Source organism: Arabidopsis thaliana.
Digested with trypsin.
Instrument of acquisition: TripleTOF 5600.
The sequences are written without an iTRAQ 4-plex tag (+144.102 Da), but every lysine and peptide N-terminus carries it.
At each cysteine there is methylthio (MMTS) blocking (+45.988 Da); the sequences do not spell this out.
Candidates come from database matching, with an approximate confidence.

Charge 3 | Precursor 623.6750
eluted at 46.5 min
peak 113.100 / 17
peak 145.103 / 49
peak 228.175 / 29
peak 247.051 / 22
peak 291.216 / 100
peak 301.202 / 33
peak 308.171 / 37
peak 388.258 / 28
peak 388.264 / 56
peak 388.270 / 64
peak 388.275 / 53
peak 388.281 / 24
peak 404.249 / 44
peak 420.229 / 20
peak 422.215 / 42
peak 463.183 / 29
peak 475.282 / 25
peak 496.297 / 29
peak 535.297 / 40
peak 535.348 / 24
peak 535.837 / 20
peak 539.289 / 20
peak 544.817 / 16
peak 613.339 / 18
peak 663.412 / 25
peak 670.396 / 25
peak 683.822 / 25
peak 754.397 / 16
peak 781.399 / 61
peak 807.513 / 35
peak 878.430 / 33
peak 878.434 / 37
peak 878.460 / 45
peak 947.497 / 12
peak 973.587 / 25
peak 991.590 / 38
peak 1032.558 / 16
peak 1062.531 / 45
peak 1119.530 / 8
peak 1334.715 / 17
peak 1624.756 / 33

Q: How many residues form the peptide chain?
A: 12 residues.

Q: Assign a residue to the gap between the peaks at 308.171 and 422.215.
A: Spacing 114.044 -> asparagine (N), residue mass 114.043.

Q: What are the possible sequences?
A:
1) YNLKPSPPCFPK (0.99)

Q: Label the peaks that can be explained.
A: 291.216 is y1; 388.270 is y2; 781.399 is y5; 1062.531 is y8; 404.249 is b4²⁺; 422.215 is b2; 535.297 is b3; 991.590 is b6; 308.171 is b1; 878.434 is y6; 807.513 is b4; 496.297 is b6²⁺; 973.587 is b6-H2O; 1334.715 is y9; 544.817 is b7²⁺

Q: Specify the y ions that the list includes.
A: y1, y2, y5, y6, y8 and y9.

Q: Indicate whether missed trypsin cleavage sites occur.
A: No site was missed.

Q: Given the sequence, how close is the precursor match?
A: The calculated value is m/z 623.6757, and the resulting error is -1.2 ppm.